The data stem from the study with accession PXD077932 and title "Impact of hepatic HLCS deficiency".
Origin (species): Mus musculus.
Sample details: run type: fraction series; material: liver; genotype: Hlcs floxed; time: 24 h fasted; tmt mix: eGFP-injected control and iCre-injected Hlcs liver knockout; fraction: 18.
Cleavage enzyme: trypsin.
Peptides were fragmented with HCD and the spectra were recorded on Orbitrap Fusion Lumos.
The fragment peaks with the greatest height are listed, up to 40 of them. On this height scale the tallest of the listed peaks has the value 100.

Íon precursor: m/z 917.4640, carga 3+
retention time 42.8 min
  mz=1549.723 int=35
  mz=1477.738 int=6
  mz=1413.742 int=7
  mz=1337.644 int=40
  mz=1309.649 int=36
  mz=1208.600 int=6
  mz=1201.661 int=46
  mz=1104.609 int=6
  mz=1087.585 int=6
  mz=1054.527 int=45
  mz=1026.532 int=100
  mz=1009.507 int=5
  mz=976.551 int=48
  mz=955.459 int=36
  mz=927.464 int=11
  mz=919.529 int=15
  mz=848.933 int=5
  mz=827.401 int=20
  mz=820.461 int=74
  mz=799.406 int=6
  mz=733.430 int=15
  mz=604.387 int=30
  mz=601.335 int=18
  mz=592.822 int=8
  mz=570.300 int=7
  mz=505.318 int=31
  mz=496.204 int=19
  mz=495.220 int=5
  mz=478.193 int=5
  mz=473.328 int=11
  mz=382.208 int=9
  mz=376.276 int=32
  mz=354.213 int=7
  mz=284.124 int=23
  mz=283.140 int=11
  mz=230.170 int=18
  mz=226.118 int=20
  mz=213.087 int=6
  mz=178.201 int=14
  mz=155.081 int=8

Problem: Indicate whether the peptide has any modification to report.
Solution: Yes. Reportable: a TMT 6/10/11-plex tag on K23.

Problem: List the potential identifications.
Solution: LEGNRQEQVPGEPDPQGVSEVEK(tmt), probability 99%

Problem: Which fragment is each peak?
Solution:
376.276: y1
505.318: y2
604.387: y3
733.430: y4
820.461: y5
919.529: y6
976.551: y7
1104.609: y8
1201.661: y9
601.335: y9++
1413.742: y11
848.933: y14++
570.300: b5
827.401: b7
955.459: b8
1054.527: b9
1208.600: b11
1337.644: b12
1549.723: b14
1087.585: y8-NH3
592.822: y9-NH3++
799.406: a7
927.464: a8
1026.532: a9
1309.649: a12
155.081: int. PG
213.087: int. PD
226.118: int. PQ
283.140: int. PQG
284.124: int. PGE
382.208: int. QVPG
495.220: int. PDPQG
496.204: int. PGEPD
230.170: intact tag

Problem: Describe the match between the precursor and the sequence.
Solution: theoretical_mz=917.4647; error=-0.7 ppm.

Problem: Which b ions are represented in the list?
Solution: b5, b7, b8, b9, b11, b12 and b14.

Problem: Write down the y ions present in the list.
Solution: y1, y2, y3, y4, y5, y6, y7, y8, y9, y11 and y14.

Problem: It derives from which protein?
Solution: Opioid growth factor receptor (Ogfr, Q99PG2), residues 370 to 392.